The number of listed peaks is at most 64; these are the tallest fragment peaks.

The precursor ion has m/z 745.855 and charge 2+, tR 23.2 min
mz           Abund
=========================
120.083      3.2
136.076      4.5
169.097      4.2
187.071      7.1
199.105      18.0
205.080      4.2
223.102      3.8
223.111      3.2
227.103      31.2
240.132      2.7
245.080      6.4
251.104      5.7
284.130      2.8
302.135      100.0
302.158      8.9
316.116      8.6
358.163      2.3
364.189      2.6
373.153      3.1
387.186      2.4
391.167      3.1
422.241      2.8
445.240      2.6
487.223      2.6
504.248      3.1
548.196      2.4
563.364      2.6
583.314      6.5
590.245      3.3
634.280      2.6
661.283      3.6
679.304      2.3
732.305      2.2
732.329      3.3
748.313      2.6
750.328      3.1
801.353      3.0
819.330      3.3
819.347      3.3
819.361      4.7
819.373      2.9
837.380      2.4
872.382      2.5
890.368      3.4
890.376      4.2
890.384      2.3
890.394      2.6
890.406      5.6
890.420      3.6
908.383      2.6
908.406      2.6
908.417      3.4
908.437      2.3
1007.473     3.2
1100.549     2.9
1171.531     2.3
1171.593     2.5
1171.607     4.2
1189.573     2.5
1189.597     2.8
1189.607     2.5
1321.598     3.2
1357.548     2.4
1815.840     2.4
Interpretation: SYLDEAASAPAIPEG (0.99)
Modifications: none | Formula: C65H99N15O25 | Theoretical neutral mass: 1489.6937 Da | Matched intensity: 61% | Cleavages seen: 8 of 14 | Source protein: Charged multivesicular body protein 5 (CHMP5, Q9NZZ3) | Protein's organism: Homo sapiens | Observed mass: 1489.695 Da | Order taken from the database: S1-Y2, D4-A6, P10-I12, E14-G15
What each peak is:
136.08  imm Y
169.10  AP internal
187.07  y2-H2O
205.08  y2
223.11  a2
227.10  PE internal
245.08  DE internal
251.10  b2
284.13  y3-H2O
302.14  y3
316.12  DEA internal
358.16  LDE internal
364.19  b3
583.31  y6
590.25  b5-H2O
661.28  b6-H2O
679.30  b6
732.33  b7-H2O
750.33  b7
819.35  b8-H2O
837.38  b8
890.39  b9-H2O
908.41  b9
1189.57  b12

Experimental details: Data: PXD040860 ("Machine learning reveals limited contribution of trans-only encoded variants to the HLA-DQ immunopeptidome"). Species sampled: Homo sapiens. Recorded for this sample: run type: fraction series; strain: IHW09090; material: HLA-homozygous B lymphoblastoid cells; medium: RPMI with 15% fetal bovine serum and sodium pyruvate; extract: HLA-DQ-bound peptides (SPVL3 antibody affinity eluate); fraction: RP-HPLC fraction 21. These peptides were analyzed without prior protease digestion. Instrument used: TripleTOF 5600.